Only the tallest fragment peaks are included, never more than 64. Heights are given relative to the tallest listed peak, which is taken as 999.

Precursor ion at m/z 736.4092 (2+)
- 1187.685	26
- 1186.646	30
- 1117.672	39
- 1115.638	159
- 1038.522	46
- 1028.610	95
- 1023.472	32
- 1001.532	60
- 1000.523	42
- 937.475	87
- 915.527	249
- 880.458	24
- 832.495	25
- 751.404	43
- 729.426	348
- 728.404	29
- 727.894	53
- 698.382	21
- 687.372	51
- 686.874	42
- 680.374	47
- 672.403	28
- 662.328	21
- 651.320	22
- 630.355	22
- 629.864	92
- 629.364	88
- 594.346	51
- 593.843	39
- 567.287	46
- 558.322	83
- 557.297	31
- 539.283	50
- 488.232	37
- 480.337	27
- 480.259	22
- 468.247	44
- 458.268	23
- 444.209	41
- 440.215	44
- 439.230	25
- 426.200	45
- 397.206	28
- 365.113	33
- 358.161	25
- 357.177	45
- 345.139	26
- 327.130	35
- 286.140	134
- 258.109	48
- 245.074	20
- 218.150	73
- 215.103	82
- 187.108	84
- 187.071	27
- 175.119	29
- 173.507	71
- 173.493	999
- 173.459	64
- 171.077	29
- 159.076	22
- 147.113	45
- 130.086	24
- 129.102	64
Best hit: VDAASLK[+58.0055]GLNNLAK
Chance of being right: 75%
Interpreted peaks:
- y_1-H2O, 129.102
- y_1-NH3, 130.086
- y_1, 147.113
- internal-AS, 159.076
- internal-DA, 187.071
- a_2, 187.108
- b_2, 215.103
- y_2, 218.150
- internal-DAA, 258.109
- b_3, 286.140
- internal-DAAS, 345.139
- b_4, 357.177
- b_5-H2O, 426.200
- b_5, 444.209
- y_8++, 458.268
- b_6-H2O, 539.283
- b_6, 557.297
- y_10++, 558.322
- y_11++, 593.843
- y_11++ M+1, 594.346
- y_12++, 629.364
- y_12++ M+1, 629.864
- y_6, 672.403
- y_13++, 686.874
- y_13++ M+1, 687.372
- precursor-NH3++, 727.894
- y_7, 729.426
- y_8, 915.527
- y_9, 1028.610
- y_10, 1115.638

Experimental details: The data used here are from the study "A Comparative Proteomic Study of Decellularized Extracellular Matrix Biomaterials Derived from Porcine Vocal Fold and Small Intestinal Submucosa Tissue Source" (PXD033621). In terms of species, the sample is from Sus scrofa. Conditions of this sample: material: small intestinal submucosa; treatment: decellularized (commercial). Proteins were digested with trypsin. Instrument used: Orbitrap Fusion.